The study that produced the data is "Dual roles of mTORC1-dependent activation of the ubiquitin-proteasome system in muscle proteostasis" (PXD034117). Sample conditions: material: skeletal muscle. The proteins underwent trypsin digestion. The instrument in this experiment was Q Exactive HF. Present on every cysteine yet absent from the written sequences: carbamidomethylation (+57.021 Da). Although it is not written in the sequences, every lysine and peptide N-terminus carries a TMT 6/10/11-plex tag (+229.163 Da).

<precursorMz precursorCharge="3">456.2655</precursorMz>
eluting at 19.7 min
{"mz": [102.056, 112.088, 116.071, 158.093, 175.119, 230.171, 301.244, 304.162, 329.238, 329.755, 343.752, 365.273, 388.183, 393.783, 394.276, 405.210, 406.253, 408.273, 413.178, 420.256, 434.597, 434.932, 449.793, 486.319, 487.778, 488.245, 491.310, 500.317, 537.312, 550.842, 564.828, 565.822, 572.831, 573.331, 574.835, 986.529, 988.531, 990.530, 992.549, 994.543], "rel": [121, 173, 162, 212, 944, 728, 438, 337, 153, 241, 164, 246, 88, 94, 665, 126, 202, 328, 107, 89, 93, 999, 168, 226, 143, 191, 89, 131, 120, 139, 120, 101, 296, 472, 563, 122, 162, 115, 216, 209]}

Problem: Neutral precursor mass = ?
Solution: Using (m/z − 1.00728) × 3, the mass is 1365.775 Da.

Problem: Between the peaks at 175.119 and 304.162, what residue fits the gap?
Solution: The observed gap, 129.043, agrees with the residue mass of glutamate (E), 129.043.

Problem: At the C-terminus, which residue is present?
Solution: Residue: arginine (R).

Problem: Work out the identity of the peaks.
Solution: immonium E (102.056), immonium R-NH3 (112.088), y1-NH3 (158.093), y1 (175.119), whole tag (230.171), a1 (301.244), y2 (304.162), b1 (329.238), b2^2 (343.752), y3-NH3 (388.183), y3 (405.210), b3^2 (408.273), precursor-CH4SO^3 (434.932), y4-CH4SO (488.245)

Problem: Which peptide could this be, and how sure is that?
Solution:
#1 VKEM[+15.9949]TER, 0.99

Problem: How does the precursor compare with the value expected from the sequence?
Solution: With a calculated m/z of 456.2637, the error comes to +4.0 ppm.

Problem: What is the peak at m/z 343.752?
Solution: m/z 343.752 represents b2^2, namely the first 2 residues (VK), charge 2+.

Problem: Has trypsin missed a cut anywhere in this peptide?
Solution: The sequence shows 1: after K2.